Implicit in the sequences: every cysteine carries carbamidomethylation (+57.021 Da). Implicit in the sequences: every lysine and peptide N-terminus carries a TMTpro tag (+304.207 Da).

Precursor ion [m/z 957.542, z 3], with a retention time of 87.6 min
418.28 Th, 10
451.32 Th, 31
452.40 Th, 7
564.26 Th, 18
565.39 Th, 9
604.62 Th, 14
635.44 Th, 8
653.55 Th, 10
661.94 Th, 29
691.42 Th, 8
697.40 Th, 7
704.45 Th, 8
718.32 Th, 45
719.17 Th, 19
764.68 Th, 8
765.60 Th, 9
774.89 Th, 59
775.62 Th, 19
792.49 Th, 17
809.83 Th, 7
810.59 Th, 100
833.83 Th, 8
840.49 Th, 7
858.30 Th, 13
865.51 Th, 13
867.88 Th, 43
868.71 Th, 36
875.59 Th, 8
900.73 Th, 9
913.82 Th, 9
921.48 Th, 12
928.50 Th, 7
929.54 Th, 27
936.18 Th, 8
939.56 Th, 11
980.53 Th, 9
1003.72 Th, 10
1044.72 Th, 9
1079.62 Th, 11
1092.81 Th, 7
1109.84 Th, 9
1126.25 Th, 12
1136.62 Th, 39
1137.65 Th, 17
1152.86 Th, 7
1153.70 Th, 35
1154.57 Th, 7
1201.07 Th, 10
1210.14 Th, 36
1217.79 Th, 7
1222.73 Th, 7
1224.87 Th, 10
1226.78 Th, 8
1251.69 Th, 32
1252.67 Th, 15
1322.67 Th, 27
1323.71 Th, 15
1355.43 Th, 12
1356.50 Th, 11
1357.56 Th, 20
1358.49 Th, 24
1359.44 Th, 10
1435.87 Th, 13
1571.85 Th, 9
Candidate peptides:
- DKVQENLLAN(+0.98)GVDLVTYITR, probability 0.95
Modified residues: deamidation on N10
Matched intensity: 44%
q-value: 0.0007
Observed mass: 2869.604 Da
Order taken from the database: D1-N6, L8-A9, G11-V12, L14-V15, T16-R20
Annotation:
- 635.44: y5-H2O
- 661.94: y12(2+) or b6(2+)
- 718.32: y13(2+)
- 774.89: y14(2+)
- 810.59: b9(2+)
- 865.51: y7
- 867.88: b10(2+)
- 980.53: y8
- 1003.72: b13(2+)
- 1079.62: y9 or b4
- 1109.84: b15(2+)
- 1136.62: y10
- 1137.65: y10 13C
- 1251.69: y11
- 1252.67: y11 13C
- 1322.67: y12 or b6
- 1435.87: b7 or y13

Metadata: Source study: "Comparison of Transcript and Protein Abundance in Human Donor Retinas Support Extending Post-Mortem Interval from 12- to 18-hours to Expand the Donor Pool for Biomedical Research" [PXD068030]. Organism of origin: Homo sapiens. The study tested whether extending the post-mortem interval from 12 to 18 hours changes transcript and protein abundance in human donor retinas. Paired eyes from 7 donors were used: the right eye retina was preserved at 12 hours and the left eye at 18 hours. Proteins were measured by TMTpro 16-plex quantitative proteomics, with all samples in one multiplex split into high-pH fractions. Sample conditions: material: retina (macular punch inferior to fovea); mixed in multiplex: post-mortem interval 12 h and 18 h, 7 donors; fraction: high pH fraction 29% acetonitrile. Proteins were subjected to digestion with trypsin. Spectra were acquired by CID fragmentation; the instrument was Orbitrap Eclipse. The fragment scans are low resolution (about ±0.5 m/z).